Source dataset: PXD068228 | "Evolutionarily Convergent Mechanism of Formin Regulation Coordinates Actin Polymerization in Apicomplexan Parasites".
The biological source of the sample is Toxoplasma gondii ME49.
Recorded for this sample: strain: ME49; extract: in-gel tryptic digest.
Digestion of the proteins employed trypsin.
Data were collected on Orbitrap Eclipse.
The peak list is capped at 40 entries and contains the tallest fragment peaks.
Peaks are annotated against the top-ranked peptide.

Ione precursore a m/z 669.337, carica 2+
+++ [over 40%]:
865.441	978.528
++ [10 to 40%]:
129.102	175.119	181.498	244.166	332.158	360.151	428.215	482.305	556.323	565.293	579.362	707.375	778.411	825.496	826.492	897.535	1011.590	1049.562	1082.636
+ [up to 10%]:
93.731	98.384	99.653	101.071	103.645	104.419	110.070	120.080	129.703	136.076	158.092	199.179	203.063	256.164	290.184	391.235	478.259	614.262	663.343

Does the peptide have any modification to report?
None.

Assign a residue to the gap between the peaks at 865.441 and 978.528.
The distance between the peaks is 113.087, which fits the residue mass of leucine or isoleucine (L/I), 113.084.

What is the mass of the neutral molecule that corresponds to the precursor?
1336.659 Da, where the mass equals 2 times (m/z − 1.00728).

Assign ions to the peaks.
ion	m/z
imm F	120.080
y1-H2O	129.102
y2	244.166
a4	332.158
b4	360.151
y3	391.235
y5	565.293
y7	707.375
y8	778.411
y9	865.441
y10	978.528
y11	1049.562

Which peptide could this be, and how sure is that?
SSNALSAAASSFPK, probability 0.99

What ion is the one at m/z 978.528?
The ion observed at m/z 978.528 is y10. It represents the last 10 residues (LSAAASSFPK), charge 1+.

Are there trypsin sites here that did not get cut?
No, none.

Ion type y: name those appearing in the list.
y2, y3, y5, y7, y8, y9, y10 and y11.